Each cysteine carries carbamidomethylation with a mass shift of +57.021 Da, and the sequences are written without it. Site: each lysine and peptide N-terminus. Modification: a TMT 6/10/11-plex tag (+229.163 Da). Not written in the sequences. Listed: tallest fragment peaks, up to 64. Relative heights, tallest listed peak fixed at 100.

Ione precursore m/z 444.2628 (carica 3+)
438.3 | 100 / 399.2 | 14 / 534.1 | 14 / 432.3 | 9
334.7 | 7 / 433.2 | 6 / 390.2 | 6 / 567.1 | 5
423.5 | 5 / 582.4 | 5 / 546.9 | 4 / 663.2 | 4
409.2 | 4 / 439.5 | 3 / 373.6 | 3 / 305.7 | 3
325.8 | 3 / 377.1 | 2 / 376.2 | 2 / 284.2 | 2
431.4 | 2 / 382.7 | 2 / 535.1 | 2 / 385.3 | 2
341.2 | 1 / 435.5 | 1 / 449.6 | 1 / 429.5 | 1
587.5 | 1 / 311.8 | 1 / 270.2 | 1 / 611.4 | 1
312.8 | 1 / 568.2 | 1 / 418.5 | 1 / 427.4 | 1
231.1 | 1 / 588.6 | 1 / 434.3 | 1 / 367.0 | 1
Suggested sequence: VTHTETGK, probable, 95%
Modifications: only the fixed ones
Chemical formula: C52[13C]8H101N13[15N]2O18
Theoretical neutral mass: 1329.7658 Da
Cleavages seen: 4 of 7
Source protein: SWI/SNF-related matrix-associated actin-dependent regulator of chromatin subfamily A member 2 (Smarca2, Q6DIC0)
Position in protein: 602-609
Species: Mus musculus
Measured neutral mass: 1329.767 Da
Order not shown by the fragments: V1-H3, T6-G7
Explained peaks:
- p-H2O 3+, 438.3
- b5 2+, 399.2
- y3, 534.1
- b3, 567.1
- y4, 663.2
- y1, 376.2
- b3 2+, 284.2
- y5 2+, 382.7
- y3 M+1, 535.1
- b3 M+1, 568.2

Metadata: Organism: Mus musculus. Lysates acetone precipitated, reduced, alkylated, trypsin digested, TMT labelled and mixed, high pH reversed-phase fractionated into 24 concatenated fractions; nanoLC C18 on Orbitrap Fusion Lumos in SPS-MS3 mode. The digesting enzyme was trypsin. Tandem mass spectra were obtained by CID. Low-resolution MS/MS; allow 0.5 m/z on fragment masses.